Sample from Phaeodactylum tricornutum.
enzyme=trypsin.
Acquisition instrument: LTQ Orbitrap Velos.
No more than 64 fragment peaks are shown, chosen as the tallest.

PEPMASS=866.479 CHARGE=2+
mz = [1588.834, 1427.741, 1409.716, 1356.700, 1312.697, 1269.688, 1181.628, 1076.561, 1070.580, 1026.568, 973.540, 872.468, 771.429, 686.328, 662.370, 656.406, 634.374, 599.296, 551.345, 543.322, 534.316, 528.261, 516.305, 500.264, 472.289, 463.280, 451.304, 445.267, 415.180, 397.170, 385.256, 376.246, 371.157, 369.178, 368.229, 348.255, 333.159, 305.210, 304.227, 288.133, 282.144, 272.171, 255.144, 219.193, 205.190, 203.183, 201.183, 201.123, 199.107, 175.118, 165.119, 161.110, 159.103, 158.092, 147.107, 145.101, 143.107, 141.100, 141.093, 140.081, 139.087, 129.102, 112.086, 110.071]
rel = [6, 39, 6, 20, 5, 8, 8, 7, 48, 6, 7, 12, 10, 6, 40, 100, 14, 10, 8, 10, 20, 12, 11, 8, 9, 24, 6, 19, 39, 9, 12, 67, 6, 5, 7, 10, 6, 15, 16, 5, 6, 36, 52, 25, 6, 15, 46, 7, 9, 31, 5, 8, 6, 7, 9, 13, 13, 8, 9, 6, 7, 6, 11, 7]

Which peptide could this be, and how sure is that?
[+304.2054]-ASAQPTTDLASLPR
P(correct): 99%
Also possible: nothing close

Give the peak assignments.
m/z 656.406: y6
m/z 376.246: b1
m/z 255.144: y2-NH3
m/z 1070.580: y10
m/z 662.370: b4
m/z 415.180: int(PTTD)
m/z 272.171: y2
m/z 175.118: y1
m/z 463.280: b2
m/z 534.316: b3
m/z 1356.700: y13
m/z 445.267: b2-H2O
m/z 305.210: intact tag
m/z 385.256: y3
m/z 528.261: int(PTTDL)
m/z 872.468: y8
m/z 112.086: imm. R-NH3
m/z 516.305: b3-H2O
m/z 348.255: a1
m/z 543.322: y5
m/z 771.429: y7
m/z 199.107: int(PT)
m/z 472.289: y4
m/z 1181.628: y11-NH3
m/z 1269.688: y12
m/z 158.092: y1-NH3
m/z 973.540: y9
m/z 368.229: y3-NH3
m/z 201.123: int(SL)
m/z 1076.561: b8

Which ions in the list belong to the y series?
y1, y2, y3, y4, y5, y6, y7, y8, y9, y10, y12 and y13.

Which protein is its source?
Uncharacterized protein (PHATRDRAFT_49286, B7GA37), residues 100 to 113.

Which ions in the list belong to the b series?
b1, b2, b3, b4 and b8.